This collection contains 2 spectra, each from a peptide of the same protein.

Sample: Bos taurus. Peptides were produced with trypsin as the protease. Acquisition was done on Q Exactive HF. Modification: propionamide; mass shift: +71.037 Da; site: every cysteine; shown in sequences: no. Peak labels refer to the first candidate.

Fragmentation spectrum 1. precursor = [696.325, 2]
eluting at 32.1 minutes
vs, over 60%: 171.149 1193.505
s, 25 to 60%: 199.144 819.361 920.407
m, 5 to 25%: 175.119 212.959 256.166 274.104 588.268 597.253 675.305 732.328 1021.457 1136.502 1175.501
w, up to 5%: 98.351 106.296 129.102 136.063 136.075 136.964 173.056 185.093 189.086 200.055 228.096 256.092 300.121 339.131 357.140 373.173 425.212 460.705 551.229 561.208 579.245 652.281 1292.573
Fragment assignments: 175.119 is y1 | 425.212 is y3 | 588.268 is y4 | 675.305 is y5 | 732.328 is y6 | 819.361 is y7 | 920.407 is y8 | 460.705 is y8²⁺ | 1021.457 is y9 | 1136.502 is y10 | 1193.505 is y11 | 597.253 is y11²⁺ | 1292.573 is y12 | 199.144 is b2 | 256.166 is b3 | 1175.501 is y11-H2O | 171.149 is a2 | 173.056 is int(GN(+0.98)) | 189.086 is int(TS) | 256.092 is int(GN(+0.98)T-H2O) | 274.104 is int(GN(+0.98)T) | 373.173 is int(VGN(+0.98)T) | 136.075 is imm Y
Best match: VVGN(+0.98)TTSGSYSYR
Assignment confidence: confident

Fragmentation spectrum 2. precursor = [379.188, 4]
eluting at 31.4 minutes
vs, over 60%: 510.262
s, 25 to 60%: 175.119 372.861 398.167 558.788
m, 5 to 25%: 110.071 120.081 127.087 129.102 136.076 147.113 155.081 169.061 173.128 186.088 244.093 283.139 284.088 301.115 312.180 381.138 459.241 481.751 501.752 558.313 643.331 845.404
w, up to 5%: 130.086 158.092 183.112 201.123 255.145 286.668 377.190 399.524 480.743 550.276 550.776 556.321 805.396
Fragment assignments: 175.119 is y1 | 312.180 is y2 | 643.331 is y5 | 481.751 is y7²⁺ | 510.262 is y8²⁺ | 558.788 is y9²⁺ | 372.861 is y9³⁺ | 155.081 is b2 | 283.139 is b3 | 398.167 is b4 | 158.092 is y1-NH3 | 501.752 is y8-NH3²⁺ | 550.276 is y9-NH3²⁺ | 381.138 is b4-NH3 | 127.087 is a2 | 255.145 is a3 | 186.088 is int(GQ) | 244.093 is int(QD) | 301.115 is int(GQD) | 377.190 is int(GYR) | 110.071 is imm H | 120.081 is imm F | 136.076 is imm Y | 550.776 is y9-NH3²⁺ 13C
Best match: PGQDPGYRPSFHR
Assignment confidence: confident

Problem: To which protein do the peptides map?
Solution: Dimethylglycine dehydrogenase (DMGDH, F1MDJ6).

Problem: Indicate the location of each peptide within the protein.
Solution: PGQDPGYRPSFHR (499-511), VVGNTTSGSYSYR (796-808).

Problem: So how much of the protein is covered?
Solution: 26 of 899 residues; coverage 3%.